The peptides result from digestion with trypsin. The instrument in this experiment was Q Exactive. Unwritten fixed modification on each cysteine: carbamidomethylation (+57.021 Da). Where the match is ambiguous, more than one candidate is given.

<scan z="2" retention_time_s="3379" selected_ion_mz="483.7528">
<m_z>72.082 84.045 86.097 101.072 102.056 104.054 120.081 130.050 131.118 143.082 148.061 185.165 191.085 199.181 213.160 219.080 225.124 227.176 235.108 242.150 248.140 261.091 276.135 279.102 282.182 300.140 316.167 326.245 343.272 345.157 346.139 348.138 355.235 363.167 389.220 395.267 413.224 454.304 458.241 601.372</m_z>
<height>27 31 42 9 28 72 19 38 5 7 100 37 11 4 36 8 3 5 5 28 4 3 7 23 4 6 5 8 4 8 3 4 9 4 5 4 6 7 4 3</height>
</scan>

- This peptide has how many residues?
  Residue count: 8.

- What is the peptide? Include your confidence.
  {"VLLQFSME": "99%"}

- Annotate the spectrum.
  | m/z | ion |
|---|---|
| 72.082 | Imm-V |
| 84.045 | Imm-E-H2O |
| 86.097 | Imm-L/I |
| 101.072 | Imm-Q |
| 102.056 | Imm-E |
| 104.054 | Imm-M |
| 120.081 | Imm-F |
| 130.050 | y1-H2O |
| 148.061 | y1 |
| 185.165 | a2 |
| 191.085 | int. SM-CO |
| 199.181 | int. LL-CO |
| 213.160 | b2 |
| 219.080 | int. SM |
| 227.176 | int. LL |
| 235.108 | int. FS |
| 242.150 | int. LQ |
| 248.140 | int. QF-CO |
| 261.091 | y2-H2O |
| 276.135 | int. QF |
| 279.102 | y2 |
| 326.245 | b3 |
| 345.157 | int. QFS-H2O |
| 355.235 | int. LLQ |
| 363.167 | int. QFS |
| 389.220 | int. LQF |
| 454.304 | b4 |
| 601.372 | b5 |

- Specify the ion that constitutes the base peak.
  Ion: y1. m/z: 148.061. Corresponds to the last residue (E), charge 1+.

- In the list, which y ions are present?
  y1 and y2.

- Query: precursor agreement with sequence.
  The theoretical value, m/z 483.7519, yields a relative error of +1.9 ppm.

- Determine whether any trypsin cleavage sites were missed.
  Zero.